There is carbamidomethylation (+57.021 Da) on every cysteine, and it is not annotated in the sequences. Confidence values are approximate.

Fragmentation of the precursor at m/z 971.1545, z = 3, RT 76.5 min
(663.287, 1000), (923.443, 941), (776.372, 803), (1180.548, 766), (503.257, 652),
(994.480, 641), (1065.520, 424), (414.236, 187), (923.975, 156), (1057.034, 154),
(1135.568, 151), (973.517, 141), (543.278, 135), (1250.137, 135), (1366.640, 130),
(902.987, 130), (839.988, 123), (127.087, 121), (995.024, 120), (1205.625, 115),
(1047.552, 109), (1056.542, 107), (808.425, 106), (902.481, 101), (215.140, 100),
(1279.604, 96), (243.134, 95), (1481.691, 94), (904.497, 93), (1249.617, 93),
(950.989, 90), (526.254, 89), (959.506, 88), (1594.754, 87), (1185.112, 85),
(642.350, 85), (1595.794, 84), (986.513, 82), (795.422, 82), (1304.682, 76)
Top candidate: LEK(carb)EVGTPHGIILDSVDAAFICPGSSR
Match confidence: 0.75
Close rivals: (carb)-LEKEVGTPHGIILDSVDAAFICPGSSR (0.10)
Same sequence; the site is what is uncertain.
Protein match: Hemopexin (HPX, P02790) | Protein's organism: Homo sapiens | Measured neutral mass: 2910.442 Da
Ion assignments for the leading candidate:
(663.287, 1000) [y6], (923.443, 941) [y8], (776.372, 803) [y7], (1180.548, 766) [y11], (503.257, 652) [y5],
(994.480, 641) [y9], (1065.520, 424) [y10], (414.236, 187) [b3], (923.975, 156) [b17++], (1057.034, 154) [y20++ iso1],
(1135.568, 151) [y22++], (973.517, 141) [?], (543.278, 135) [b4], (1250.137, 135) [?], (1366.640, 130) [y13],
(902.987, 130) [?], (839.988, 123) [?], (127.087, 121) [?], (995.024, 120) [b19++], (1205.625, 115) [?],
(1047.552, 109) [?], (1056.542, 107) [y20++], (808.425, 106) [b15-NH3++], (902.481, 101) [?], (215.140, 100) [a2],
(1279.604, 96) [y12], (243.134, 95) [b2], (1481.691, 94) [y14], (904.497, 93) [?], (1249.617, 93) [y24++],
(950.989, 90) [b18-NH3++], (526.254, 89) [b4-NH3], (959.506, 88) [b18++], (1594.754, 87) [y15], (1185.112, 85) [y23++],
(642.350, 85) [b5], (1595.794, 84) [?], (986.513, 82) [b19-NH3++], (795.422, 82) [?], (1304.682, 76) [?]

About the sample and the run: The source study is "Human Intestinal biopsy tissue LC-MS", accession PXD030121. The sample is from Homo sapiens. Experimental condition: material: colon biopsy tissue; clinical group: severe ulcerative colitis; treatment: none (no infliximab history). Digestion: trypsin. The instrument was Orbitrap Exploris 480, and the fragmentation method was HCD.